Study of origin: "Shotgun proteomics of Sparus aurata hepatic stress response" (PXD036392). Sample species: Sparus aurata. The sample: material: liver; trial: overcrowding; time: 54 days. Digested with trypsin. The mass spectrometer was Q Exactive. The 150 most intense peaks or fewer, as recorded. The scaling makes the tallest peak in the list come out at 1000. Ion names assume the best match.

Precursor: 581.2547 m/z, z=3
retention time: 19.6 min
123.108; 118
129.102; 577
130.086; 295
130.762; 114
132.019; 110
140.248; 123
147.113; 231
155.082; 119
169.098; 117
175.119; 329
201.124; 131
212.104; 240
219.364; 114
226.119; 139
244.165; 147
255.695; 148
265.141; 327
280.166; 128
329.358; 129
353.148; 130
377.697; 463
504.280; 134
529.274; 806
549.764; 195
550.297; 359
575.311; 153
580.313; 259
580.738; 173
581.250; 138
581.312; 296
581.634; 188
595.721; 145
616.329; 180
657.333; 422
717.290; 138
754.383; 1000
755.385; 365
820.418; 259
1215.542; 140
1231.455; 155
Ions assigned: 175.12 y1 +R | 529.27 y4 +PQE | 265.14 y4^2 | 657.33 y6 +GA | 754.38 y7 +P | 377.70 y7^2 | 581.25 parent^3 | 155.08 int PG | 169.10 int AP | 226.12 int PQ | 755.39 y7 13C
Rank 1: EGTEEM(ox)HSAPGAPQER
Confidence: highly likely
Modified residues: oxidation on M6
Molecular formula: C69H108N22O29S
Monoisotopic mass: 1740.7373 Da
Intensity explained: 43%
Protein match: Golgin B1 (golgb1, A0A671VXN4)
Precursor neutral mass: 1740.742 Da
Order not shown by the fragments: E1-A9, G11-A12, P13-E15